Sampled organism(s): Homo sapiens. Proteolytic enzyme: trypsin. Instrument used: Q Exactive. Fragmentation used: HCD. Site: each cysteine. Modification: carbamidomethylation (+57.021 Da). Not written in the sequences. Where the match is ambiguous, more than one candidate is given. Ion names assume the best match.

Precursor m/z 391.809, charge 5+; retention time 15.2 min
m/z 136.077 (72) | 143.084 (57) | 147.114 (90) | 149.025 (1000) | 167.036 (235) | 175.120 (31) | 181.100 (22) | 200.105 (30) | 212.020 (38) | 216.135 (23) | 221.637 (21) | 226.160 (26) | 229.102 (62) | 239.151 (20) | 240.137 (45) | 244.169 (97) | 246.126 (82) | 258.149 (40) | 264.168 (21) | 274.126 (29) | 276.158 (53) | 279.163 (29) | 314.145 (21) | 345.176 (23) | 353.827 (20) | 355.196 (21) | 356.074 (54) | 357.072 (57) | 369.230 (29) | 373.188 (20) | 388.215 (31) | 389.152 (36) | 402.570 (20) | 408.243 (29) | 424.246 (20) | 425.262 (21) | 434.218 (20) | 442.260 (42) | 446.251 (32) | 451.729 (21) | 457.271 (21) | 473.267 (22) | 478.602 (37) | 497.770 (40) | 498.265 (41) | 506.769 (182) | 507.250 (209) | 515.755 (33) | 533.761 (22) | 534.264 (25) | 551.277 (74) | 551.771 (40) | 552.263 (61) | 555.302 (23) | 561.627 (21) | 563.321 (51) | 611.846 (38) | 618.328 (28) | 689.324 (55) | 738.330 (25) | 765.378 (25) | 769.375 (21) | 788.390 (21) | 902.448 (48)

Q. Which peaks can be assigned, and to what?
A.
- 147.114: y1 +K
- 244.169: y2 +P
- 442.260: y7++
- 506.769: y8++ +E
- 563.321: y9++ +I
- 611.846: y10++ +P
- 408.243: y10+++
- 274.126: b2 +CI
- 389.152: b3 +D
- 355.196: y6-H2O++
- 497.770: y8-H2O++
- 498.265: y8-NH3++
- 246.126: a2

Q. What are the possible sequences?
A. CIDSKEPIERPEEKPK, probability 99%

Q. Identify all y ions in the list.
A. y1, y2, y7, y8, y9 and y10.